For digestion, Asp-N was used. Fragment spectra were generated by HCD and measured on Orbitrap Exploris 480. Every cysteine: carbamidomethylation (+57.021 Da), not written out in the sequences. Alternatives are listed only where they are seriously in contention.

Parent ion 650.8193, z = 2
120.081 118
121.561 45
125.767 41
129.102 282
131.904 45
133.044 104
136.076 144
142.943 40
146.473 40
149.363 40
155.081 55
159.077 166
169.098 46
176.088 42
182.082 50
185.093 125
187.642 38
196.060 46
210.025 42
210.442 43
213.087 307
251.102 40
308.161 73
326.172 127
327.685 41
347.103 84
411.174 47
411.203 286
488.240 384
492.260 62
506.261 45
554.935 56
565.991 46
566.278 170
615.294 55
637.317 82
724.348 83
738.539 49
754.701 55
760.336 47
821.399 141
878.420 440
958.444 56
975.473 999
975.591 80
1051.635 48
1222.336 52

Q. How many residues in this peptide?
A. Number of residues: 12.

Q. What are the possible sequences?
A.
1) DPLPGPSAPRYM: 0.99

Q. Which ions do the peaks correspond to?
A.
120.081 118 unknown
121.561 45 unknown
125.767 41 unknown
129.102 282 unknown
131.904 45 unknown
133.044 104 unknown
136.076 144 imm Y
142.943 40 unknown
146.473 40 unknown
149.363 40 unknown
155.081 55 internal PG
159.077 166 internal SA
169.098 46 internal AP
176.088 42 unknown
182.082 50 unknown
185.093 125 a2
187.642 38 unknown
196.060 46 unknown
210.025 42 unknown
210.442 43 unknown
213.087 307 b2
251.102 40 unknown
308.161 73 b3-H2O
326.172 127 b3
327.685 41 unknown
347.103 84 unknown
411.174 47 unknown
411.203 286 y7²⁺
488.240 384 y9²⁺
492.260 62 unknown
506.261 45 unknown
554.935 56 unknown
565.991 46 unknown
566.278 170 y4
615.294 55 unknown
637.317 82 y5
724.348 83 y6
738.539 49 unknown
754.701 55 unknown
760.336 47 unknown
821.399 141 y7
878.420 440 y8
958.444 56 y9-NH3
975.473 999 y9
975.591 80 unknown
1051.635 48 unknown
1222.336 52 unknown

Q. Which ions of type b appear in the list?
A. b2 and b3.

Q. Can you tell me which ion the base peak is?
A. The signal at m/z 975.473 corresponds to y9, namely the last 9 residues (PGPSAPRYM), charge 1+.